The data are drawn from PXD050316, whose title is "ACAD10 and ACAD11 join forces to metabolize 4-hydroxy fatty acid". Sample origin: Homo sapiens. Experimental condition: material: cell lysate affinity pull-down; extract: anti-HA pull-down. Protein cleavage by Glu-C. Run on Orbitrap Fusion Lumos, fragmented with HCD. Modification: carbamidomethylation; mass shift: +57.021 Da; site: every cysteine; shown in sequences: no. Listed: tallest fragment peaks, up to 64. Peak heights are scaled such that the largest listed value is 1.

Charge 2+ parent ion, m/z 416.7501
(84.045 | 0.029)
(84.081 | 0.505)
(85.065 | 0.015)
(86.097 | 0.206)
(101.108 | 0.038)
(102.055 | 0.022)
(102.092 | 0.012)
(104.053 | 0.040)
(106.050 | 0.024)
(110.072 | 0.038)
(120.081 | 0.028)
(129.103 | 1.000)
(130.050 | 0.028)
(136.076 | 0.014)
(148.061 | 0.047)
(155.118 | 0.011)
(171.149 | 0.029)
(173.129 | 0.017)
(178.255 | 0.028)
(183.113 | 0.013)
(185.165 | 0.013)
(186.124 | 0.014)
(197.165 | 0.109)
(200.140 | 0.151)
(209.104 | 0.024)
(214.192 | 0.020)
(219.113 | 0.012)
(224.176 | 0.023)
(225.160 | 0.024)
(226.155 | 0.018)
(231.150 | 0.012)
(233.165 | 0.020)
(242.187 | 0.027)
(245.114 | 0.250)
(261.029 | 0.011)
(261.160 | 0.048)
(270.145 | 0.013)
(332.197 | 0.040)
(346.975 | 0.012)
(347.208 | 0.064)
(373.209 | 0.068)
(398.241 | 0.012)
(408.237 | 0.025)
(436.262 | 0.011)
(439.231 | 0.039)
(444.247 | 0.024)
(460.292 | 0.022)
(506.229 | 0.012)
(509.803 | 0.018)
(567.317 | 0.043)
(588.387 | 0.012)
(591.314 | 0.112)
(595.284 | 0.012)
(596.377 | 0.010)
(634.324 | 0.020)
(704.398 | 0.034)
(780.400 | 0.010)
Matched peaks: y1 (148.061), y2 (245.114), y3 (373.209), y4 (444.247), y5 (591.314), y6 (704.398), b2 (242.187), b4 (460.292), b5 (588.387), y1-18 (130.050), b2-18 (224.176), b2-17 (225.160), a1 (101.108), a2 (214.192), precursor-17^2 (408.237), int. IFA (332.197), int. FAK (347.208), imm. E-18 (84.045), imm. K-17 (84.081), imm. L/I (86.097), imm. E (102.055), imm. F (120.081)
Putative peptide: KIFAKPE
Estimated confidence: 99%
Elemental formula: C40H65N9O10; Explained intensity: 47%; Cleavages seen: 6 of 6; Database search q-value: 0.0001; Protein match: Nucleolar GTP-binding protein 2 (GNL2, Q13823); Residues: 631-637; Stretches of unproven order: none